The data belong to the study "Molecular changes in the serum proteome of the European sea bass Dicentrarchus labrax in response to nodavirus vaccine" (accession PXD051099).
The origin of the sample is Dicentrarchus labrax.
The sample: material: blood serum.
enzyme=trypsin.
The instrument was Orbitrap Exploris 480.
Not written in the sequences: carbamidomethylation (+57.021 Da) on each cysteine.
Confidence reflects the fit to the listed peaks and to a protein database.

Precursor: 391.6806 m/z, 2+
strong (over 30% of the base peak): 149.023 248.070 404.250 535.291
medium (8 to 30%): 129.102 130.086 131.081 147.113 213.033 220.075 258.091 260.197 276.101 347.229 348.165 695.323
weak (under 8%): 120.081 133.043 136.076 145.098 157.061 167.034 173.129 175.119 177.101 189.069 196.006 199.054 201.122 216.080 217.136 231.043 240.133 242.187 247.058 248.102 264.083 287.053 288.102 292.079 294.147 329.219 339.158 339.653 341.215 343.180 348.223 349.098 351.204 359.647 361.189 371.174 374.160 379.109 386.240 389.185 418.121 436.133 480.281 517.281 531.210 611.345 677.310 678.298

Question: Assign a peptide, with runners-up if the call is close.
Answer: SCMGSLK (0.99)

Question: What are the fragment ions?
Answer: 129.102 = y1-H2O; 130.086 = y1-NH3; 133.043 = imm(C(cam)); 147.113 = y1; 173.129 = internal SL-CO; 189.069 = internal MG; 201.122 = internal SL; 220.075 = a2; 242.187 = y2-H2O; 248.070 = b2; 258.091 = internal MGS-H2O; 260.197 = y2; 264.083 = internal CM-CO; 276.101 = internal MGS; 292.079 = internal CM; 329.219 = y3-H2O; 339.158 = y6-H2O²⁺; 339.653 = y6-NH3²⁺; 347.229 = y3; 348.165 = y6²⁺; 349.098 = internal CMG; 379.109 = b3; 386.240 = y4-H2O; 389.185 = internal MGSL; 404.250 = y4; 418.121 = b4-H2O; 436.133 = b4; 517.281 = y5-H2O; 535.291 = y5; 677.310 = y6-H2O; 678.298 = y6-NH3; 695.323 = y6